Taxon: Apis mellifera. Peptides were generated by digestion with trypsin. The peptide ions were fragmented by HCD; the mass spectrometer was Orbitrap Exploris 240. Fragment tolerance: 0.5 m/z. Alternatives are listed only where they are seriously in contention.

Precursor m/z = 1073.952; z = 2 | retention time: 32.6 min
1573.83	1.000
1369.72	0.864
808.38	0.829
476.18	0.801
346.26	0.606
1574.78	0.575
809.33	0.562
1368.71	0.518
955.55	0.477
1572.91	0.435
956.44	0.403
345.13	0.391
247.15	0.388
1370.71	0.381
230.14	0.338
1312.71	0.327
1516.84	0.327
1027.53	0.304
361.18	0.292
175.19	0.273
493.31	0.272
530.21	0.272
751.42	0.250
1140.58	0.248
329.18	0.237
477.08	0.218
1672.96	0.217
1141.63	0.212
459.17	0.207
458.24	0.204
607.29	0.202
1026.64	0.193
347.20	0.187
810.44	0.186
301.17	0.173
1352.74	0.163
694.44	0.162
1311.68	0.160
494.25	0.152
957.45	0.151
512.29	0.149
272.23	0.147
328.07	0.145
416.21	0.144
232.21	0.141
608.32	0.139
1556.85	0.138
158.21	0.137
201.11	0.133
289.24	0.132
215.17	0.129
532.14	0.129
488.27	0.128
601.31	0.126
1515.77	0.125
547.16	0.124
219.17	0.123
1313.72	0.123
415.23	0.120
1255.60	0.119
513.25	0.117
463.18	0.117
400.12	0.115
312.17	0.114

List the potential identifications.
MDNDVGFGGNNAFGGSNFGGGR
Confidence: 99%
Alternatives: none close

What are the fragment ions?
158.21 = y1-NH3 | 175.19 = y1 | 215.17 = y2-NH3 | 219.17 = a2 | 232.21 = y2 | 247.15 = b2 | 272.23 = y3-NH3 | 289.24 = y3 | 329.18 = y4-NH3 | 346.26 = y4 | 361.18 = b3 | 458.24 = b4-H2O | 459.17 = b4-NH3 | 476.18 = b4 | 477.08 = b4 13C | 493.31 = y5 | 607.29 = y6 | 694.44 = y7 | 751.42 = y8 | 808.38 = y9 | 955.55 = y10 | 1026.64 = y11 | 1140.58 = y12 | 1141.63 = y12 13C | 1311.68 = y14 | 1368.71 = y15 | 1515.77 = y16 | 1572.91 = y17

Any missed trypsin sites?
None present.